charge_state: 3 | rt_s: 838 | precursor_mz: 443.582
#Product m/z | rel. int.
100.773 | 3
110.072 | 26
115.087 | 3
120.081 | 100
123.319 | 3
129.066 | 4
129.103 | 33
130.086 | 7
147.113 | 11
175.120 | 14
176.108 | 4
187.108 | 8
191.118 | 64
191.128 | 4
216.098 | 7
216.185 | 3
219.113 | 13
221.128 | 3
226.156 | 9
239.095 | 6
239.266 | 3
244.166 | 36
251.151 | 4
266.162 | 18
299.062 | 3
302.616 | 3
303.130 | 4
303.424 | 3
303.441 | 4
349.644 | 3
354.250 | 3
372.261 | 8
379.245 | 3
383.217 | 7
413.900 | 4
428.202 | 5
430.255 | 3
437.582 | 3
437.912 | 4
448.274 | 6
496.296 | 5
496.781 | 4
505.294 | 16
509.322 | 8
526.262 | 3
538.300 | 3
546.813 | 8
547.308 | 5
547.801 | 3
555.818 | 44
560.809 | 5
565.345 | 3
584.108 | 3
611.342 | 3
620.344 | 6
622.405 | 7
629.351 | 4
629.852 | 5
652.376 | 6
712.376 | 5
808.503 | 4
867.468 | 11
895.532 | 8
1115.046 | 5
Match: AFTNSK(+58.01)IHKPK
Conf.: 75%
Interpreted peaks:
| m/z | ion |
|---|---|
| 147.11 | y1 |
| 244.17 | y2 |
| 372.26 | y3 |
| 509.32 | y4 |
| 622.41 | y5 |
| 808.50 | y6 |
| 895.53 | y7 |
| 448.27 | y7^2 |
| 505.29 | y8^2 |
| 555.82 | y9^2 |
| 629.35 | y10^2 |
| 219.11 | b2 |
| 129.10 | y1-18 |
| 130.09 | y1-17 |
| 226.16 | y2-18 |
| 354.25 | y3-18 |
| 496.78 | y8-17^2 |
| 546.81 | y9-18^2 |
| 547.31 | y9-17^2 |
| 620.34 | y10-18^2 |
| 191.12 | a2 |
| 437.58 | prec-18^3 |
| 437.91 | prec-17^3 |
| 216.10 | TN internal |
| 251.15 | IH internal |
| 266.16 | HK internal |
| 303.13 | TNS internal |
| 379.25 | IHK internal |
| 565.35 | K(+58.01)IHK internal |
| 110.07 | imm(H) |
| 120.08 | imm(F) |
| 629.85 | y10^2 iso1 |

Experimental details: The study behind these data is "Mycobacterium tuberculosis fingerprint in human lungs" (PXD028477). The study's record names Homo sapiens and Mycobacterium tuberculosis H37Rv. Recorded for this sample: material: exhaled breath condensate; extract: total protein, trypsin digest. For digestion, trypsin was used. The peptides were measured on Q Exactive HF-X.